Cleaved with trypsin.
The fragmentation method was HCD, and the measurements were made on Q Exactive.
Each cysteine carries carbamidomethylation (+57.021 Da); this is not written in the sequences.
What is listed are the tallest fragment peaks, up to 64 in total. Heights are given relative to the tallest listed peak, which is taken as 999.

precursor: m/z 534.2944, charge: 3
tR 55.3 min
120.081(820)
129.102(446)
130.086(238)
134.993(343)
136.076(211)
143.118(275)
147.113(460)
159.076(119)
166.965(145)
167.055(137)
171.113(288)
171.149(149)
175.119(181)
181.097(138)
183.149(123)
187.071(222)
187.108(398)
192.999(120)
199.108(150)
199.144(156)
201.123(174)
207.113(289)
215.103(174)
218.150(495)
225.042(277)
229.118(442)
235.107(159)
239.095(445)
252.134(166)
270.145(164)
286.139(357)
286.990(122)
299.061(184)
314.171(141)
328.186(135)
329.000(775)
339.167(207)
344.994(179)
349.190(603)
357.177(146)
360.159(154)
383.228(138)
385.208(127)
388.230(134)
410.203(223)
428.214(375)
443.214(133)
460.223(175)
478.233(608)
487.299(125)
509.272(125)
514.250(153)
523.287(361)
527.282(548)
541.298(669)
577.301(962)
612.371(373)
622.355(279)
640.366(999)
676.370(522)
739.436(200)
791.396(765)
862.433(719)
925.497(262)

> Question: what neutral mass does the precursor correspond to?
1599.861 Da, obtained as 3 × (m/z − 1.00728).

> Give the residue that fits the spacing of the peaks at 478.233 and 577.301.
With a residue mass of 99.068, valine (V) matches the gap of 99.068.

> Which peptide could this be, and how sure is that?
LPTASAVVADVVEMAK (99%)

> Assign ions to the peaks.
129.102 is y1-H2O | 130.086 is y1-NH3 | 143.118 is internal AV-CO | 147.113 is y1 | 159.076 is internal AS | 171.113 is internal AV | 171.149 is internal VV-CO | 181.097 is internal PT-H2O | 183.149 is a2 | 187.071 is internal AD | 187.108 is internal DV-CO | 199.108 is internal PT | 199.144 is internal VV | 201.123 is y2-NH3 | 215.103 is internal DV | 218.150 is y2 | 229.118 is internal VE | 252.134 is internal PTA-H2O | 270.145 is internal PTA | 286.139 is internal VAD | 314.171 is internal DVV | 328.186 is internal VVE | 349.190 is y3 | 357.177 is internal PTAS | 360.159 is internal VEM | 383.228 is b4 | 385.208 is internal VVAD | 428.214 is internal PTASA | 443.214 is internal DVVE | 460.223 is y4-H2O | 478.233 is y4 | 523.287 is b6-H2O | 527.282 is internal PTASAV | 541.298 is b6 | 577.301 is y5 | 612.371 is a7 | 622.355 is b7-H2O | 640.366 is b7 | 676.370 is y6 | 739.436 is b8 | 791.396 is y7 | 862.433 is y8 | 925.497 is b10

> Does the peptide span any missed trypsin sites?
None present.

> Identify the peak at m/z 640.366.
The ion b7 accounts for m/z 640.366: the first 7 residues (LPTASAV), charge 1+.

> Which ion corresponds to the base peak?
m/z 640.366, ion b7, the first 7 residues (LPTASAV), charge 1+.